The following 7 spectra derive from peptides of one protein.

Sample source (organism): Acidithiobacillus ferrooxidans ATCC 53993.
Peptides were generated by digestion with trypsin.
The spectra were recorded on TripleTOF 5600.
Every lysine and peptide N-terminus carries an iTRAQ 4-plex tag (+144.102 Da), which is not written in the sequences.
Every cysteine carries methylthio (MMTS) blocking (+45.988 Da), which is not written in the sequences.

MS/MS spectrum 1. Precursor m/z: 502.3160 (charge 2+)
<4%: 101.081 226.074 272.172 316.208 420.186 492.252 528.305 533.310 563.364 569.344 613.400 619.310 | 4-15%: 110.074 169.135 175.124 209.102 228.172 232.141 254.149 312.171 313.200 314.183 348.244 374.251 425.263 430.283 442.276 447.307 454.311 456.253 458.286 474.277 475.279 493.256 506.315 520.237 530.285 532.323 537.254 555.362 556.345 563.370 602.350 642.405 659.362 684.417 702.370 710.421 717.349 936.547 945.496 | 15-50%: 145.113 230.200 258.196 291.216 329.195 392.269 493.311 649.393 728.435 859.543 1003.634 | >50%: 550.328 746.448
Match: LPVGTTK (confident, 99%)
Marked peaks:
y6	746.448
y4	550.328
y2	392.269
precursor	1003.634
y1	291.216
y5	649.393
b1	258.196
a1	230.200
y3	493.311
y6-H2O	728.435
y4-H2O	532.323
y2-H2O	374.251
int PVG	254.149
b3	454.311
y4-NH3	533.310

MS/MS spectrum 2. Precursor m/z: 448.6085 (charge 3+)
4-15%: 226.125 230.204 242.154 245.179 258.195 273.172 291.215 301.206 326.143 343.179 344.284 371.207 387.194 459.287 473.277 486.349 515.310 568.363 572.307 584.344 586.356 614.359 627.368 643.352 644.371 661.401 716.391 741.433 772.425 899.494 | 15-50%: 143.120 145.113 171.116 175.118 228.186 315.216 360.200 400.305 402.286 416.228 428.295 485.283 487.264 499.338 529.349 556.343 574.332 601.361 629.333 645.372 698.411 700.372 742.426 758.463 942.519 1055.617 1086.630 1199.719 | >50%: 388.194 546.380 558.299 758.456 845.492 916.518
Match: IGIASPDKVR (confident, 99%)
Marked peaks:
y3	546.380
y7	916.518
y6	845.492
y9	1086.630
b3	428.295
a3	400.305
y1	175.118
b4	499.338
b2	315.216
y3-NH3	529.349
y5	758.463
int PDK	485.283
y5-NH3	741.433
y4-NH3	644.371
y4	661.401
b1	258.195
y7-NH3	899.494
b5-H2O	568.363
b5	586.356
y8^2	515.310

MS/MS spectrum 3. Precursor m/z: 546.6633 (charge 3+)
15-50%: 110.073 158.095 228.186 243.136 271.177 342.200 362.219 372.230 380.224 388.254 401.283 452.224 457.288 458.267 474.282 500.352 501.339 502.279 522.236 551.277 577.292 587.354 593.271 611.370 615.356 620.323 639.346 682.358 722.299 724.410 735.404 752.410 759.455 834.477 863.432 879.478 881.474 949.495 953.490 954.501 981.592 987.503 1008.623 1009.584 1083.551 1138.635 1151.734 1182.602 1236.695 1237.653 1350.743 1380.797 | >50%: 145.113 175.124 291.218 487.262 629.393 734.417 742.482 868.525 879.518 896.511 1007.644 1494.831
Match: INDKHIEVILR (confident, 99%)
Marked peaks:
y5	629.393
b3	487.262
y6	742.482
b5	896.511
y8	1151.734
b7	1138.635
y4	500.352
y2-NH3	271.177
int IEV	342.200
y10	1380.797
b5-NH3	879.478
b6	1009.584
b4	759.455
y3	401.283
b2	372.230

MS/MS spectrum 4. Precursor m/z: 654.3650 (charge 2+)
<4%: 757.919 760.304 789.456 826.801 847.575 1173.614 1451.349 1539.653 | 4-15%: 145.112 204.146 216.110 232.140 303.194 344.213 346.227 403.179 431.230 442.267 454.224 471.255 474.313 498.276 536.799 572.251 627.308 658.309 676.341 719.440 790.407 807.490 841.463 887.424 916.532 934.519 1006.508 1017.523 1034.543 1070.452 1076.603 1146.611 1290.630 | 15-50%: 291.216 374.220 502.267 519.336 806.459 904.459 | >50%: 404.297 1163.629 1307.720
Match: SAAQSSIDIK (confident, 99%)
Marked peaks:
y2	404.297
b8	904.459
y1	291.216
y6	806.459
b3	374.220
b4	502.267
y3	519.336
a3	346.227
b1	232.140
y9	1076.603
y5	719.440
b6	676.341
b9	1017.523
a1	204.146
b8-NH3	887.424
int SSID	403.179
y7-H2O	916.532
y7	934.519
y6-NH3	789.456

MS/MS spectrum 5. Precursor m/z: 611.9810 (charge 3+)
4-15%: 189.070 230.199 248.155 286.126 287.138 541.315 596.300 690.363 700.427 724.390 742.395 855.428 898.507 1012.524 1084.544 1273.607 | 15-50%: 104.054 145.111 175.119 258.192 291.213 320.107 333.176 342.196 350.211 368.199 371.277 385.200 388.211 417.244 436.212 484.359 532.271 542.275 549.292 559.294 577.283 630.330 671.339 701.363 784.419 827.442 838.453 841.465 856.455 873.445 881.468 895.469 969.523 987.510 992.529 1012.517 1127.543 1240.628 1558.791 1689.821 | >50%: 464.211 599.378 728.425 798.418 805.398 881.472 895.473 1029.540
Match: MGMILDMPLRDIER (confident, 99%)
Marked peaks:
b3	464.211
y8	1029.540
y7-NH3	881.472
b6	805.398
a3	436.212
y1	175.119
y3	417.244
b4-H2O	559.294
y6-NH3	784.419
y4	532.271
y9-NH3	1127.543
y13	1558.791
immonium M	104.054
y5-NH3	671.339
y10-NH3	1240.628
b2	333.176
y12-H2O^2	742.395
int GM	189.070
y2-NH3	287.138
y8-NH3	1012.524
y7	898.507
a1	248.155

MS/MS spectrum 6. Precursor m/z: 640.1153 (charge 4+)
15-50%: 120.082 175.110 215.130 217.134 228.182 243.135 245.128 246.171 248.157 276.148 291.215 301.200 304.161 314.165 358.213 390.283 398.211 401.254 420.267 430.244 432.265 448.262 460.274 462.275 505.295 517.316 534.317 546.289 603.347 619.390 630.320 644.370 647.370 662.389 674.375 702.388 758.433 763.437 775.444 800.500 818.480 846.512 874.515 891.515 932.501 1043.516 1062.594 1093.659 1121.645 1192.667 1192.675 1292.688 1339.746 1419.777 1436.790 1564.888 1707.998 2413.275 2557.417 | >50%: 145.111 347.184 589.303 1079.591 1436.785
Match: MALELFKPFIFNKLEER (confident, 99%)
Marked peaks:
b4	589.303
b2	347.184
y7	1079.591
b7	1121.645
y10	1436.790
immonium F	120.082
y2	304.161
b1	276.148
b3	460.274
b5	702.388
y8	1192.675
a3	432.265
int PFIFNK	891.515
b9-H2O^2	674.375
a7	1093.659
int KLEE	644.370
int PFI	358.213
y10-NH3	1419.777
a1	248.157
y4	546.289
y5	818.480
y9	1339.746

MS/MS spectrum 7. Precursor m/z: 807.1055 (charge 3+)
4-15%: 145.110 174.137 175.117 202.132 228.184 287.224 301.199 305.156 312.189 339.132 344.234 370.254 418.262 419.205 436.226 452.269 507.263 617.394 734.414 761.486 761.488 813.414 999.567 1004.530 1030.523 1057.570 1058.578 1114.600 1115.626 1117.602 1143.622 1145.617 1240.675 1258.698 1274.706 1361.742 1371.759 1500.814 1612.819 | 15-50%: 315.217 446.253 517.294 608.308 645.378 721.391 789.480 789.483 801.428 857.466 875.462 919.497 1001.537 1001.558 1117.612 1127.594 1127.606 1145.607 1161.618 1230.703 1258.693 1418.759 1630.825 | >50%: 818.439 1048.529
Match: GLMAKPDGSIIETPITANFR (confident, 99%)
Marked peaks:
y7	818.439
y9	1048.529
y8	919.497
b7	1001.558
y15	1630.825
y10	1161.618
b5	789.483
y5	608.308
b3	446.253
y13	1418.759
a9	1117.612
b2	315.217
a10	1230.703
y6	721.391
b4	517.294
b9-H2O	1127.606
b13^2	801.428
b9	1145.617
b11	1371.759
b8	1058.578
a2	287.224
y9-H2O	1030.523
b12	1500.814
b10-H2O	1240.675
b1	202.132
b10	1258.698
y3-NH3	419.205
y11	1274.706
intact tag	145.110
y4	507.263
int TPI	312.189
y15-H2O	1612.819
a3	418.262
a1	174.137
y10-H2O	1143.622
y1	175.117
y3	436.226
y2-NH3	305.156
b19-NH3^2	1114.600
y12	1361.742
int KP	370.254
a5	761.488

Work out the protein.
DNA-directed RNA polymerase subunit beta' (rpoC, A0A179B8W5).

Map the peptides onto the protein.
IGIASPDKVR (22-31), MGMILDMPLRDIER (124-137), MALELFKPFIFNKLEER (372-388), GLMAKPDGSIIETPITANFR (732-751), SAAQSSIDIK (931-940), LPVGTTK (1112-1118), INDKHIEVILR (1235-1245).

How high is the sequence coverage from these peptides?
They cover 6% of the protein, 89 of its 1384 residues.